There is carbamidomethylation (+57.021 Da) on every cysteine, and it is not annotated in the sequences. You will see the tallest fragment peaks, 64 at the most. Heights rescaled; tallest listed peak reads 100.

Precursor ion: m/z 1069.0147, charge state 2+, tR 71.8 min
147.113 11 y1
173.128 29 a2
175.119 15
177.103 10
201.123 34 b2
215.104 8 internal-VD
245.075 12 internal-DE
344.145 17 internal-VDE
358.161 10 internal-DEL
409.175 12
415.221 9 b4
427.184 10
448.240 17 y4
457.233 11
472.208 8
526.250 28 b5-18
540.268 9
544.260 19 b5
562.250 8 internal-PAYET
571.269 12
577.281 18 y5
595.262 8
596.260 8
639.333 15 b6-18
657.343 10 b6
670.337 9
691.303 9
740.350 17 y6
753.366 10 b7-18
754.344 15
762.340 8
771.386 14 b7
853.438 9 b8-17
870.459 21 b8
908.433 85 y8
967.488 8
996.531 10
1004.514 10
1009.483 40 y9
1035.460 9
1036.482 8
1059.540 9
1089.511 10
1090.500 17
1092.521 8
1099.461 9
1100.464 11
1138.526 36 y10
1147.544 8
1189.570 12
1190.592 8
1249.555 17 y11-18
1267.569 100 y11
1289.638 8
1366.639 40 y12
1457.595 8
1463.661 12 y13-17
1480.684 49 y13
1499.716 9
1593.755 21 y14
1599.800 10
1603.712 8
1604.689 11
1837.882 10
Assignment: SIVDELNVEETPAYETEAK
Confidence: confident, 99%
Chemical formula: C92H145N21O37; Theoretical neutral mass: 2136.0110 Da; Precursor error: +1.8 ppm; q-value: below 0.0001; Species: Nasonia vitripennis; Measured neutral mass: 2136.015 Da; Order taken from the database: S1-I2, V3-D4, P12-A13, T16-A18

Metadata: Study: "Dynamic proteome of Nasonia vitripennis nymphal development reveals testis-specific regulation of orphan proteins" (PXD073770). The sample analysed here came from Nasonia vitripennis. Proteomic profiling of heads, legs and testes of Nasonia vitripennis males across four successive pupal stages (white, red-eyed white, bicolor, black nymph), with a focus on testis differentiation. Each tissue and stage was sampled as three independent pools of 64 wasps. Peptides were produced with trypsin as the protease. Acquisition instrument: Q Exactive HF.